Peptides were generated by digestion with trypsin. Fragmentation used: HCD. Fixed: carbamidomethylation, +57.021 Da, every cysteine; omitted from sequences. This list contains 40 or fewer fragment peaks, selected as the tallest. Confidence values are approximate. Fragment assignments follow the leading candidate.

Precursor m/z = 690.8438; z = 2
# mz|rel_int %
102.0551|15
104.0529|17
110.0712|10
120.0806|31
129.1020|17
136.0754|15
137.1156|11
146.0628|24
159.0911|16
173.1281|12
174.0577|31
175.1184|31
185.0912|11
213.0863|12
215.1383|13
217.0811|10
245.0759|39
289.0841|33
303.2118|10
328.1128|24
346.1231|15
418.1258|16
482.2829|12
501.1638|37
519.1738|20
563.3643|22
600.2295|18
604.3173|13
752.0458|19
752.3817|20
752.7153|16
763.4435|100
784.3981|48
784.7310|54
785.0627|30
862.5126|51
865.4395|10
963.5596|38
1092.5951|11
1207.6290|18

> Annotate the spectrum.
- imm. E, 102.0551
- imm. M, 104.0529
- imm. F, 120.0806
- a1, 146.0628
- b1, 174.0577
- y1, 175.1184
- internal DE-CO, 217.0811
- internal DE, 245.0759
- b2, 289.0841
- y2, 303.2118
- internal DET-H2O, 328.1128
- internal DET, 346.1231
- b3, 418.1258
- y8++, 482.2829
- b4-H2O, 501.1638
- b4, 519.1738
- y4, 563.3643
- b5-H2O, 600.2295
- y10++, 604.3173
- y6, 763.4435
- y7, 862.5126
- y8, 963.5596
- y9, 1092.5951
- y10, 1207.6290

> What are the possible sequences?
[Acetyl]-MDETVAEFIKR [near certain]

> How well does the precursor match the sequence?
The theoretical m/z is 690.8450, which gives an error of -1.8 ppm.

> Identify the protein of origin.
Centromere protein N (CENPN, Q96H22), residues 1 to 11.

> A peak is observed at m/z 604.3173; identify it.
What appears at m/z 604.3173 is y10++, namely the last 10 residues (DETVAEFIKR), charge 2+.